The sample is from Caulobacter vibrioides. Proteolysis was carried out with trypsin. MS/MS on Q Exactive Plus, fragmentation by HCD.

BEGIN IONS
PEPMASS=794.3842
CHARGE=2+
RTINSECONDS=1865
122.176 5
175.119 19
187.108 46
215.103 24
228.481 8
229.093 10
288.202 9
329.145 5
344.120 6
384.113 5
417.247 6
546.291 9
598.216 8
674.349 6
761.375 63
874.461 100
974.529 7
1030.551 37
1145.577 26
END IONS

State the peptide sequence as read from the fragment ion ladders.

The precursor at m/z 794.3842 with charge 2+ has a neutral mass of 1586.754 Da.

Reading from the C-terminal end, the y series starts at water plus a proton (19.018):
y1 175.119: +156.101 = R
y2 288.202: +113.083 = L/I
y3 417.247: +129.045 = E
y4 546.291: +129.044 = E
y5 674.349: +128.058 = Q
y6 761.375: +87.026 = S
y7 874.461: +113.086 = L/I
y? 1030.551: +156.090 = maybe R, or G + V; order not shown
y? 1145.577: +115.026 = D
From: last y ion; to: whole peptide (MH+); difference: 442.18 = unidentified residues

b ions in order from the N-terminus, measured from a proton (1.007):
b2 215.103: +214.096 = maybe D + V; order not shown
b3 329.145: +114.042 = N

Across the two ladders, b 329.145 to the complement of y 1145.577: 114.05 = N

Together the steps give {214.096}NND{156.090}LSQEELR, with each open stretch written as its mass. Read L as L or I.

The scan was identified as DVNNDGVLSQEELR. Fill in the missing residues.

214.096 Da is DV, whose residues add up to 214.095.
156.090 Da is GV, whose residues add up to 156.090.
Peptide mass: 1586.754 Da (calculated).

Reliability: very high, 99%
Annotated peaks:
y1 175.119
a2 187.108
b2 215.103
internal NN 229.093
y2 288.202
b3 329.145
internal NND 344.120
y3 417.247
y4 546.291
y5 674.349
y6 761.375
y7 874.461
y9 1030.551
y10 1145.577